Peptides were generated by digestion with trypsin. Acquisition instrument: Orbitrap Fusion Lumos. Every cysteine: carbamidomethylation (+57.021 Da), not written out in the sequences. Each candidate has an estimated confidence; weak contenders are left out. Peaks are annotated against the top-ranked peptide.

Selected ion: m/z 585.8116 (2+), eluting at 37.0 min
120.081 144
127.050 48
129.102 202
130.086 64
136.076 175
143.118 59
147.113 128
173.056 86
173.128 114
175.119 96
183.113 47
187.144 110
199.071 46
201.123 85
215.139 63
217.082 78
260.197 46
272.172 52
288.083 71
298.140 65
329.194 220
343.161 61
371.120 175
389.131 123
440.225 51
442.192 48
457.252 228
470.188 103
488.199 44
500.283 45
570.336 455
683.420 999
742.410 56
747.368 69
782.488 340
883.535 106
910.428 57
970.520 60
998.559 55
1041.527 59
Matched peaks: 175.12 y1 +R; 272.17 y2 +P; 329.19 y3 +G; 457.25 y4 +Q; 570.34 y5 +L; 683.42 y6 +L; 782.49 y7 +V; 883.54 y8 +T; 998.56 y9 +N[Deamidated]; 173.06 b2 +GN[Deamidated]; 288.08 b3 +N[Deamidated]; 389.13 b4 +T; 488.20 b5 +V; 440.23 y4-NH3; 371.12 b4-H2O; 470.19 b5-H2O; 173.13 int(TV-CO); 183.11 int(TV-H2O); 199.07 int(N[Deamidated]T-H2O); 201.12 int(TV); 217.08 int(N[Deamidated]T)
Hits:
* GN[Deamidated]N[Deamidated]TVLLQGPR 0.98
Modifications: deamidation on N2 and deamidation on N3
Formula: C49H83N15O18
Error: +3.9 ppm
Bond coverage: 9 of 10
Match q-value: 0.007
Measured neutral mass: 1169.609 Da
Order not fixed by the main ion series: G1-N2